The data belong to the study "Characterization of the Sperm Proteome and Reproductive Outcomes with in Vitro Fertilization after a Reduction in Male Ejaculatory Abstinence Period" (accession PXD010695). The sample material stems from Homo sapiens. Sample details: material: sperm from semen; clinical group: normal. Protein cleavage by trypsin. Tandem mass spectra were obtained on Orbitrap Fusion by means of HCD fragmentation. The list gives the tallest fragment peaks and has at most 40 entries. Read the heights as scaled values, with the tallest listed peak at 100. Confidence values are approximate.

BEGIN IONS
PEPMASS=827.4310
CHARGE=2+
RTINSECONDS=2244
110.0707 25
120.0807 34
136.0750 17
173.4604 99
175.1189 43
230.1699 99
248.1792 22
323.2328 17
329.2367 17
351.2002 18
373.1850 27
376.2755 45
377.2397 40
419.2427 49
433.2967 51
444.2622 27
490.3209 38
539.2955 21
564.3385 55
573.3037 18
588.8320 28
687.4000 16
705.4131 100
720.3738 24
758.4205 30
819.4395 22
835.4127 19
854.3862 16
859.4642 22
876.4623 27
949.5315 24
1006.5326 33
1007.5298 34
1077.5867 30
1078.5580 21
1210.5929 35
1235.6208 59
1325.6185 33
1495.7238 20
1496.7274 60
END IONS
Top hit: (+229.16)-VDEFVGMLDMLR, 99%
Formula: C70[13C]4H121N16[15N]O21S2; Precursor mass error: +0.3 ppm; Bond coverage: 8 of 11; Protein match: Biogenesis of lysosome-related organelles complex 1 subunit 4 (BLOC1S4, Q9NUP1); Species: Homo sapiens; Order not fixed by the main ion series: M7-D9, M10-L11
Peak assignments: cleaved tag 230.17 | b9 1235.62 | y3 419.24 | y1 175.12 | y10 1210.59 | imm F 120.08 | y11 1325.62 | b6 876.46 | b2 444.26 | b4 720.37 | b5 819.44 | y7 835.41 | b3 573.30 | b1 329.24
Probable second peptide in the scan: (+229.16)-FLSQPFQVAEVFTGHMGK(+229.16), 3+, precursor 827.78. Ions: y1 376.28 | y2 433.30 | b2 490.32 | y3 564.34 | b4 705.41 | y6 859.46 | b6 949.53 | y7 1006.53 | b7 1077.59